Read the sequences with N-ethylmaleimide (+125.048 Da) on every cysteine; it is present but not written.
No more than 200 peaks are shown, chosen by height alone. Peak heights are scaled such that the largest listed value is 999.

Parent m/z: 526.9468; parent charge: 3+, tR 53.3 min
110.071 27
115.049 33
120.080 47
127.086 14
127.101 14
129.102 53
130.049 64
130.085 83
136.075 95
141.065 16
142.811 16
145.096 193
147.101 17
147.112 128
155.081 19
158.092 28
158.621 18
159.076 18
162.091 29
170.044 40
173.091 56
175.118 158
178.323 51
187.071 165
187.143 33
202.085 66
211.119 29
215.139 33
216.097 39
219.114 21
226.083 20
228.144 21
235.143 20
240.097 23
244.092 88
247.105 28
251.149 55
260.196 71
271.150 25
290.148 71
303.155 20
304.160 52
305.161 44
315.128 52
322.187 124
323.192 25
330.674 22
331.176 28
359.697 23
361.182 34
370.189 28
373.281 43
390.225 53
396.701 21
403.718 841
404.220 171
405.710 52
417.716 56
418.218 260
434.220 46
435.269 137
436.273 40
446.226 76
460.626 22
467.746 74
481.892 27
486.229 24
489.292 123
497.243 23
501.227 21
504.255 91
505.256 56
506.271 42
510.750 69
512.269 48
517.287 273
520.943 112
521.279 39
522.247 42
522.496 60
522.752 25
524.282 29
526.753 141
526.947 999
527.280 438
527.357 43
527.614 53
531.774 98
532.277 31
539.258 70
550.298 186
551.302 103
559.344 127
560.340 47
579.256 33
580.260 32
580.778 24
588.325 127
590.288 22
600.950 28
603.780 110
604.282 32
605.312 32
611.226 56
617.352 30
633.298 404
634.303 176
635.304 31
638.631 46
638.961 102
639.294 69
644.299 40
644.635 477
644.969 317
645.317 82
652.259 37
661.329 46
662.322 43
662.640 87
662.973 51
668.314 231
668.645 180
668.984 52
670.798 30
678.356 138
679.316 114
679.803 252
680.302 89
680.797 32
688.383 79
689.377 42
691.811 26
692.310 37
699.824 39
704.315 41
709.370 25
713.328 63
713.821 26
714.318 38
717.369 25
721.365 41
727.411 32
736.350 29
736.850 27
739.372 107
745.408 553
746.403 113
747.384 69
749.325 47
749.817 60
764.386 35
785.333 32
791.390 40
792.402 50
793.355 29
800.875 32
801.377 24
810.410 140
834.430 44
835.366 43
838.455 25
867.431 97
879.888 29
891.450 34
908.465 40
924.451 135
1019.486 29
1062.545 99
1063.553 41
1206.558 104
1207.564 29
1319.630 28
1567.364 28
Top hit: RGGFVAT[Dehydrated]YGEGELLK
Confidence: 85%
Mods: dehydration on T7
Precursor neutral mass: 1577.819 Da
Order not fixed by the main ion series: R1-G3
Interpreted peaks: 147.112 y1, 260.196 y2, 373.281 y3, 187.143 y3 2+, 559.344 y5, 688.383 y6, 745.408 y7, 908.465 y8, 1062.545 y10, 531.774 y10 2+, 271.150 b3, 418.218 b4, 517.287 b5, 588.325 b6, 834.430 b8, 417.716 b8 2+, 891.450 b9, 446.226 b9 2+, 510.750 b10 2+, 539.258 b11 2+, 1206.558 b12, 603.780 b12 2+, 1319.630 b13, 129.102 y1-H2O, 130.085 y1-NH3, 390.225 a4, 489.292 a5, 520.943 parent-H2O 3+, 526.947 parent 3+, 226.083 int GEG-H2O, 244.092 int GEG, 120.080 imm F, 136.075 imm Y, 521.279 parent-H2O 3+ isotope, 527.280 parent 3+ isotope, 527.614 parent 3+ 2nd isotope, 532.277 y10 2+ isotope, 604.282 b12 2+ isotope, 1063.553 y10 isotope, 1207.564 b12 isotope

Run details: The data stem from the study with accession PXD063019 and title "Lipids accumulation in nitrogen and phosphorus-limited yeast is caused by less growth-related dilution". The study's record names Yarrowia lipolytica and Rhodotorula toruloides. Proteins were subjected to digestion with trypsin. Fragmentation was done with HCD.